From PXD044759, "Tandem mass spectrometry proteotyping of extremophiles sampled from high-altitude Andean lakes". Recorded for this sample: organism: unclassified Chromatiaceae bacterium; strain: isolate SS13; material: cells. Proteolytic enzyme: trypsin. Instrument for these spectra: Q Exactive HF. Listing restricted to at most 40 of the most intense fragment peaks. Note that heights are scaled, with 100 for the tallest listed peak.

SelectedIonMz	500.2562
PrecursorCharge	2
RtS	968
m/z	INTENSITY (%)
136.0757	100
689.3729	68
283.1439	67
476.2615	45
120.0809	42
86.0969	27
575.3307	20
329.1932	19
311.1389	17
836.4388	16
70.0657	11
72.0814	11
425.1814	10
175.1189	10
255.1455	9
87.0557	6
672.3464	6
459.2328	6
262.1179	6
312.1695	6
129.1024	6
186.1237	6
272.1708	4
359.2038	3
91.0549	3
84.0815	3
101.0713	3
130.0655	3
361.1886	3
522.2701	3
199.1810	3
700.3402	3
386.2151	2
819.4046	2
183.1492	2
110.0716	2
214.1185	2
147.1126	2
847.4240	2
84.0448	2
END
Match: YFNVFGPR, 99%
Chemical formula: C49H66N12O11
Calculated monoisotopic mass: 998.4974 Da
Precursor error: +0.4 ppm
Intensity explained: 87%
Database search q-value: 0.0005
Assigned peaks: 175.1189 (y1); 272.1708 (y2); 329.1932 (y3); 476.2615 (y4); 575.3307 (y5); 689.3729 (y6); 836.4388 (y7); 311.1389 (b2); 425.1814 (b3); 255.1455 (y2-NH3); 312.1695 (y3-NH3); 459.2328 (y4-NH3); 672.3464 (y6-NH3); 283.1439 (a2); 186.1237 (internal NV-CO); 214.1185 (internal NV); 262.1179 (internal FN); 361.1886 (internal FNV); 70.0657 (imm P); 72.0814 (imm V); 87.0557 (imm N); 120.0809 (imm F); 136.0757 (imm Y)